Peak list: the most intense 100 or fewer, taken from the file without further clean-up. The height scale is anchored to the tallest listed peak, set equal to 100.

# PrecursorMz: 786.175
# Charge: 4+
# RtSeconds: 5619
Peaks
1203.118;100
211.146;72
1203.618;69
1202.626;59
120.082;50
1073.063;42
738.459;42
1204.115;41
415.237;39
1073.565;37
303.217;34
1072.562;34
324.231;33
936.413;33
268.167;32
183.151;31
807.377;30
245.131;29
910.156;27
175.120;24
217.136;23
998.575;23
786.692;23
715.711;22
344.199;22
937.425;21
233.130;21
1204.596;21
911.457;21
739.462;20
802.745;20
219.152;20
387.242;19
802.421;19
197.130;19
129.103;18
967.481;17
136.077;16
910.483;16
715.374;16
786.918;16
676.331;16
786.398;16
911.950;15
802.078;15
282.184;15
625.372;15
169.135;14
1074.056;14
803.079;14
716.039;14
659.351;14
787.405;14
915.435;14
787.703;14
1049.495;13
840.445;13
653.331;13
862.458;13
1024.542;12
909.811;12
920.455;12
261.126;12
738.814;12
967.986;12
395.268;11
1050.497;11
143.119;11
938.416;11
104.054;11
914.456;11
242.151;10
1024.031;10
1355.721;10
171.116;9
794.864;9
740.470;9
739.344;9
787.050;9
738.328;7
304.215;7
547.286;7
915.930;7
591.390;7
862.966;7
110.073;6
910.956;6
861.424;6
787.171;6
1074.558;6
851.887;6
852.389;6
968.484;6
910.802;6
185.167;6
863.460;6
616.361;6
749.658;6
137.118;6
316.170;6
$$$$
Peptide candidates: {"FPVAPLIPYPLITKEDINAIEMEEDKR": "confident"}
Formula: C144H229N33O43S; Monoisotopic mass: 3140.6468 Da; Cleavages seen: 16 of 26; Precursor neutral mass: 3140.671 Da
Peak assignments:
1203.118,y20++ 13C
211.146,internal-PL
1203.618,y20++ 13C2
1202.626,y20++
120.082,imm. F
1073.063,y18++ 13C
738.459,b7
1204.115,y20++ 13C3
415.237,b4
1073.565,y18++ 13C2
303.217,y2
1072.562,y18++
324.231,internal-PLI
936.413,y7
268.167,internal-PVA
183.151,internal-PL-CO
807.377,y6
245.131,b2
175.120,y1
217.136,a2
998.575,b9
715.711,y18+++ 13C
344.199,b3
937.425,y7 13C
233.130,internal-PY-CO
739.462,b7 13C
387.242,a4
197.130,internal-PV
967.481,y16++
136.077,imm. Y
715.374,y18+++
676.331,y5
802.078,y20+++
282.184,internal-APL
625.372,b6
169.135,internal-PV-CO
716.039,y18+++ 13C2
1049.495,y8
909.811,y23+++
261.126,internal-PY
967.986,y16++ 13C
395.268,internal-APLI
1050.497,y8 13C
143.119,internal-VA-CO
104.054,imm. M
1024.031,y17++
1355.721,y23-NH3++
171.116,internal-VA
740.470,b7 13C2
547.286,y4
591.390,internal-PVAPLI
910.956,y15++
968.484,y16++ 13C2

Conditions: This sample is of Homo sapiens origin. Proteolysis: trypsin. Tandem mass spectra were obtained by HCD.